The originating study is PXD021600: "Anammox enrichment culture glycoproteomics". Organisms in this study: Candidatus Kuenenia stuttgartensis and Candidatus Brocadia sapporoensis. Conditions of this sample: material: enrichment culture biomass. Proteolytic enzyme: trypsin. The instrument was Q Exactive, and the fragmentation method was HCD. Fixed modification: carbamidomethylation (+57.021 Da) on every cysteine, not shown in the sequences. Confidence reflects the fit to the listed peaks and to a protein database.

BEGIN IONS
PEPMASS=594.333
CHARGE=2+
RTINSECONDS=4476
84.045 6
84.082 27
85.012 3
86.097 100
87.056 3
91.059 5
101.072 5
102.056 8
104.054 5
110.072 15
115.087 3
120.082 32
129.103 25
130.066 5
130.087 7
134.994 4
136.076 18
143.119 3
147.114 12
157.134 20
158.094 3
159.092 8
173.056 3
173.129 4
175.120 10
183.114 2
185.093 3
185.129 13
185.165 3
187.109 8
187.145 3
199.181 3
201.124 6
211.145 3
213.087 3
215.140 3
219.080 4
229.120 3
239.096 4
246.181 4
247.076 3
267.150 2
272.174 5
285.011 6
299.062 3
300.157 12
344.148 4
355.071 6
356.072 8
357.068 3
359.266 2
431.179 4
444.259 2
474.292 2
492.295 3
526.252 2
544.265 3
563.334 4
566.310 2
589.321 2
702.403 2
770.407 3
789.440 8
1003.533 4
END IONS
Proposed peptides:
#1 IADVSLDDLVK - almost certain
Formula: C52H90N12O19
Monoisotopic mass: 1186.6445 Da
Matched intensity: 50%
Cleavages seen: 9 of 10
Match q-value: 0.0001
Source protein: Methionine synthase (KsCSTR_46610, Q1PW72)
Position in protein: 282-292
Taxon: Kuenenia stuttgartiensis
Observed mass: 1186.651 Da
Order taken from the database: I1-A2
Peak assignments: 84.082 immonium K-NH3, 86.097 immonium L/I, 129.103 y1-H2O, 130.087 y1-NH3, 147.114 y1, 157.134 a2, 185.129 b2, 246.181 y2, 300.157 b3, 344.148 int LDD, 359.266 y3, 431.179 int SLDD, 474.292 y4, 589.321 y5, 702.403 y6, 789.440 y7, 1003.533 y9